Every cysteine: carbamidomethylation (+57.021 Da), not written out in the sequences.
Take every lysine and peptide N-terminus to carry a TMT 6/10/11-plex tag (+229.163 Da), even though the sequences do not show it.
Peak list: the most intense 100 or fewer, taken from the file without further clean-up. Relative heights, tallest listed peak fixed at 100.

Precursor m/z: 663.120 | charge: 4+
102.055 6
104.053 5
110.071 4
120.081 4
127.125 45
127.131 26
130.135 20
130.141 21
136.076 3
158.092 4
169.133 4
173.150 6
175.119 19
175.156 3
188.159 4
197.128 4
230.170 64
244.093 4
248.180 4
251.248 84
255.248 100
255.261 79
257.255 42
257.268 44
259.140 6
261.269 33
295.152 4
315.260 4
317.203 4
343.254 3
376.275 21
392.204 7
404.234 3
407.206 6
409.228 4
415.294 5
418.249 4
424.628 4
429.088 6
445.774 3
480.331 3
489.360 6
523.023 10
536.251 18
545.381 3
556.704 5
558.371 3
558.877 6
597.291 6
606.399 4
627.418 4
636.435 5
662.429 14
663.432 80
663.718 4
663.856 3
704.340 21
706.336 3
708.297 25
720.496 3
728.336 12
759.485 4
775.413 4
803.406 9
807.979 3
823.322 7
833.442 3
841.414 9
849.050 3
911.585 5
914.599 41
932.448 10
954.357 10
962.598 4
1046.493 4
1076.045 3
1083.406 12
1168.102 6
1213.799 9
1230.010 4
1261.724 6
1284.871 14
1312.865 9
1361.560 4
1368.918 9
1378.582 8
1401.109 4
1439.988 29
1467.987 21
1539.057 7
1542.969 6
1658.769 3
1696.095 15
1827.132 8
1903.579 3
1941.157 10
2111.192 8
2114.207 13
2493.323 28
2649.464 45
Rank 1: IKVDKPVVEMDGDEMTR
Probability correct: 0.99
PTMs: only the fixed ones
Formula: C106[13C]12H200N25[15N]3O35S2
Explained intensity: 38%
Source protein: Isocitrate dehydrogenase [NADP] (A0A3Q2DA04)
Residues: 46-62
Neutral mass: 2648.451 Da
Residues whose order the peaks leave open: K2-D4, G12-D13, M15-T16
Peak assignments: 230.170 is cleaved tag; 2649.464 is precursor; 127.125 is reporter ion; 914.599 is b4; 1439.988 is a7; 127.131 is reporter ion; 708.297 is y6; 1467.987 is b7; 130.141 is reporter ion; 130.135 is reporter ion; 175.119 is y1; 536.251 is y4; 1696.095 is b9; 2114.207 is b13; 1083.406 is y9; 523.023 is b8^3+; 954.357 is y8; 1368.918 is b6; 1827.132 is b10; 1378.582 is y12; 823.322 is y7; 259.140 is y2-NH3; 102.055 is immonium E; 407.206 is y3; 636.435 is b5^2+; 104.053 is immonium M; 158.092 is y1-NH3; 315.260 is a1; 424.628 is b5^3+; 1361.560 is y12-NH3; 343.254 is b1

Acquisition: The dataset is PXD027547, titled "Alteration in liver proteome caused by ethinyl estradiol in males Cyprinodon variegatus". The biological material was derived from Cyprinodon variegatus. Conditions of this sample: run type: fraction series; material: liver; sex: male; TMT mix: 5 ethinyl estradiol 100 ng/L pools and 5 solvent control (DMSO) pools; time: 7 days exposure. Proteins were subjected to digestion with trypsin. The instrument in this experiment was LTQ Orbitrap Elite.